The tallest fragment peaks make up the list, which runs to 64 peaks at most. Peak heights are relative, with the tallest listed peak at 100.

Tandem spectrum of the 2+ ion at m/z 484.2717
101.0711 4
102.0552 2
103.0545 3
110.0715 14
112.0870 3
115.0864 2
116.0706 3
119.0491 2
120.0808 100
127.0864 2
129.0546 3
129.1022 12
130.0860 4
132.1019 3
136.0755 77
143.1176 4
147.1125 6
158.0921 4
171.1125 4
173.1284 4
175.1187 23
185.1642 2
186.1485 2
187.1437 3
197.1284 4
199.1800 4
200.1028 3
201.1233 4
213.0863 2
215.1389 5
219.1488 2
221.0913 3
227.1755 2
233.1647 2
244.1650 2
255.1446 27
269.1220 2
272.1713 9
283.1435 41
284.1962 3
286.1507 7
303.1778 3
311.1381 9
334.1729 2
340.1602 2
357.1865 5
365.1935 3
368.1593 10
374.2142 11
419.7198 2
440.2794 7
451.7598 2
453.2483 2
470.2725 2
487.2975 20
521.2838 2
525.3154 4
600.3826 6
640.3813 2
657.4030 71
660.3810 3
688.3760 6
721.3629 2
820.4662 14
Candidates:
* FYGLLAQR [0.99]
Molecular formula: C46H70N12O11 | Calculated monoisotopic mass: 966.5287 Da | Cleavages seen: 7 of 7 | Protein: Pre-mRNA-splicing factor CWC22 homolog (ncm, Q9VJ87) | Species: Drosophila melanogaster
Peak identities: {"175.1187": "y1", "303.1778": "y2", "374.2142": "y3", "487.2975": "y4", "600.3826": "y5", "657.4030": "y6", "820.4662": "y7", "311.1381": "b2", "368.1593": "b3", "158.0921": "y1-NH3", "286.1507": "y2-NH3", "357.1865": "y3-NH3", "470.2725": "y4-NH3", "640.3813": "y6-NH3", "283.1435": "a2", "143.1176": "GL-CO internal", "171.1125": "GL internal", "199.1800": "LL-CO internal", "200.1028": "AQ internal", "221.0913": "YG internal", "227.1755": "LL internal", "284.1962": "GLL internal", "334.1729": "YGL internal", "101.0711": "imm Q", "112.0870": "imm R-NH3", "120.0808": "imm F", "136.0755": "imm Y"}

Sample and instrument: The sample analysed here came from Drosophila melanogaster. Peptides were generated by digestion with trypsin. MS instrument: Q Exactive | fragmentation: HCD.